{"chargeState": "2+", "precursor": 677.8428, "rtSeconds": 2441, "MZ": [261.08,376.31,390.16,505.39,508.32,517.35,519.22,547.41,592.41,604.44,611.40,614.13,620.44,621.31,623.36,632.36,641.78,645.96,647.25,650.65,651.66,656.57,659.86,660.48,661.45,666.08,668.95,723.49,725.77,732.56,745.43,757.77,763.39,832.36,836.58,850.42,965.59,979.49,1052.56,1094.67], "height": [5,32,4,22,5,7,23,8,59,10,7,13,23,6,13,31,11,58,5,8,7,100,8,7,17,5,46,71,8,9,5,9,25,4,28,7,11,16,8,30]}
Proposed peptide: LM(+15.99)EEIMSEK(+229.16)
Reliability: almost certain, 99%
Mods: oxidation on M2 and a TMT 6/10/11-plex tag on K9; Formula: C54[13C]4H100N11[15N]O20S2; Theoretical neutral mass: 1353.6723 Da; Error: -0.9 ppm; Explained intensity: 54%; Bonds covered: 7 of 8; Stretches of unproven order: L1-M2
Fragment ions: y4 (723.49), y3 (592.41), prec-H2O++ (668.95), y1 (376.31), b5 (632.36), y7 (1094.67), y5 (836.58), b6 (763.39), b4 (519.22), y2 (505.39), b8 (979.49), y6 (965.59), b7 (850.42), b6-H2O (745.43), b2 (261.08), b7-H2O (832.36), b3 (390.16)

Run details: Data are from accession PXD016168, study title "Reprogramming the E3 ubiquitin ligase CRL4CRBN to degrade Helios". The sample was obtained from Homo sapiens. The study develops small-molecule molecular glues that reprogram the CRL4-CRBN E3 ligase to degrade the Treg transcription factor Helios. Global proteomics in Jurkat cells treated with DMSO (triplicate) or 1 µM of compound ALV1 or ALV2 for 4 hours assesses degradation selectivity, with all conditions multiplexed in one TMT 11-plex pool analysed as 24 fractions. Recorded for this sample: run type: fraction series; strain: Jurkat; material: cells; health: T-cell acute lymphoblastic leukemia cell line; time: 4 hours; tmt channels: vehicle (DMSO) x3, ALV1 1 µM, ALV2 1 µM; fraction: 15. Protein digestion was performed with trypsin. Which instrument and fragmentation? Orbitrap Fusion Lumos and CID. The fragment scans are low resolution (about ±0.5 m/z).